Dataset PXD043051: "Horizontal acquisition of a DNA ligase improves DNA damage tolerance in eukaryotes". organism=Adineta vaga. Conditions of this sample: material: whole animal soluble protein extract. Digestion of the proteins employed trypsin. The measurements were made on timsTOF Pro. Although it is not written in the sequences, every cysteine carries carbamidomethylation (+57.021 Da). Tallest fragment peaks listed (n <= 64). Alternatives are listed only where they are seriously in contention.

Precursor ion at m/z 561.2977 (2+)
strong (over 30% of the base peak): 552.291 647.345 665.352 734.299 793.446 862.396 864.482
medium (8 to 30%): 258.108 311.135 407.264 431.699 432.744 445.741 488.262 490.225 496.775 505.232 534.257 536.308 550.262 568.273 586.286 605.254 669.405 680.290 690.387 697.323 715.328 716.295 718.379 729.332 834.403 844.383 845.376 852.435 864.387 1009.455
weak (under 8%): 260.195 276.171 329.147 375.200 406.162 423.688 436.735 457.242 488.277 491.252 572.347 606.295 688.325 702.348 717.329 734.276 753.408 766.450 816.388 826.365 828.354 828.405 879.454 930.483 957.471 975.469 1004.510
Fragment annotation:
260.20,y2 +IK
407.26,y3 +F
536.31,y4 +E
665.35,y5 +E
793.45,y6 +K
329.15,b3 +QGE[Methyl]
457.24,b4 +K
586.29,b5 +E
715.33,b6 +E
862.40,b7 +F
431.70,b7^2
975.47,b8 +I
647.35,y5-H2O
488.26,y8-H2O^2
311.14,b3-H2O
568.27,b5-H2O
697.32,b6-H2O
844.38,b7-H2O
845.38,b7-NH3
957.47,b8-H2O
834.40,a7
552.29,parent-H2O^2
406.16,EEF internal
534.26,KEEF internal
Top candidate: QGE[Methyl]KEEFIK (confidence 0.85) / something else (confidence 0.15)
Mass error: +3.9 ppm | Share of listed intensity explained: 51% | Bond coverage: 6 of 8 | Neutral mass: 1120.581 Da